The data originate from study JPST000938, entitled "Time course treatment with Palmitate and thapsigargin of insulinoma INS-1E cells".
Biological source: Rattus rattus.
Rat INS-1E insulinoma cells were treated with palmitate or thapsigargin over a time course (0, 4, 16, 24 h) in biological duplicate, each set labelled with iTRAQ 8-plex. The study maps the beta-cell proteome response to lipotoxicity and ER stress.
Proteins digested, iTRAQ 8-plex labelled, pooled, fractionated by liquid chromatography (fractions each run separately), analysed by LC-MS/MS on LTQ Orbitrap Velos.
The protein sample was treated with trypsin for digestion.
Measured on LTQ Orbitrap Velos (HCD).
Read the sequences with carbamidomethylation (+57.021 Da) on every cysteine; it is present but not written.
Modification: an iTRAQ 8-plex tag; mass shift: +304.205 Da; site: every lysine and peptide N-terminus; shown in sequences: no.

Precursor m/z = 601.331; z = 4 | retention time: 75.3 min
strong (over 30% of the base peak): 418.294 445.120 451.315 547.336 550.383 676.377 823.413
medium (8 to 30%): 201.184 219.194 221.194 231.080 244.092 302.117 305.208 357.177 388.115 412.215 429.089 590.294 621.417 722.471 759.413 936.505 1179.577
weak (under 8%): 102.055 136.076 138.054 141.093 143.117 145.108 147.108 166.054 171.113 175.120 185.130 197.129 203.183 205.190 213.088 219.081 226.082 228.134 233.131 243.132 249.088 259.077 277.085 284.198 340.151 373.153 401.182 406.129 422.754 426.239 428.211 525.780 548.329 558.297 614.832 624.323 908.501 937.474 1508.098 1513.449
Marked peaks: 451.32 -> y1, 550.38 -> y2, 621.42 -> y3, 722.47 -> y4, 418.29 -> b1, 547.34 -> b2, 676.38 -> b3, 823.41 -> b4, 1179.58 -> b7, 759.41 -> b4-CH4SO, 284.20 -> int. LAV, 357.18 -> int. INE, 388.12 -> int. EEM(ox)-H2O, 406.13 -> int. EEM(ox), 428.21 -> int. NELA, 102.06 -> imm(E), 305.21 -> cleaved tag
Best candidate: LEEM(ox)INELAVAM(ox)TAVK
Confidence in the match: 0.99
Formula: C90[13C]14H180N24[15N]2O33S2
Cleavages seen: 9 of 15
Precursor neutral mass: 2401.295 Da